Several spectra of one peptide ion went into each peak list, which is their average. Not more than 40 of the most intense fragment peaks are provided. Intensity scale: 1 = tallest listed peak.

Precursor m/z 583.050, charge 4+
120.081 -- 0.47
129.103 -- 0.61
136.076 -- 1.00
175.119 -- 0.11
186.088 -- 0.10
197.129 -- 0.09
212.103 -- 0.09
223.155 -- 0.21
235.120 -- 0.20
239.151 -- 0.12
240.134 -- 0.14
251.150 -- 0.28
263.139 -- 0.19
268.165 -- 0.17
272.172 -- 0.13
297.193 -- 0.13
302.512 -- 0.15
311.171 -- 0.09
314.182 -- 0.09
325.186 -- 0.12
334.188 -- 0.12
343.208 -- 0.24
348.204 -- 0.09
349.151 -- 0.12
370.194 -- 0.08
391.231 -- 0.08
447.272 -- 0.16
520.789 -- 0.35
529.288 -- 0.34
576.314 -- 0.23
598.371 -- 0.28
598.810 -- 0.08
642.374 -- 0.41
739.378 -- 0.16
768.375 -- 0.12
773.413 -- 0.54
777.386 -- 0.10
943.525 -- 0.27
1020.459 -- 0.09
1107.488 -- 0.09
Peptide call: DSRSDQLLAM[Oxidation]VGPGLMLWAPR
Match confidence: 90%
Modified residues: oxidation on M10; Stretches of unproven order: D1-G12, G14-L15
Peak labels:
| m/z | ion |
|---|---|
| 175.119 | y1 |
| 272.172 | y2 |
| 343.208 | y3 |
| 529.288 | y4 |
| 642.374 | y5 |
| 773.413 | y6 |
| 943.525 | y8 |
| 520.789 | y9^2 |
| 212.103 | int. GPG |
| 268.165 | int. PGL |
| 311.171 | int. VGPG |
| 325.186 | int. GPGL |

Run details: Sample origin: Escherichia coli. MS2 fragmentation method: HCD.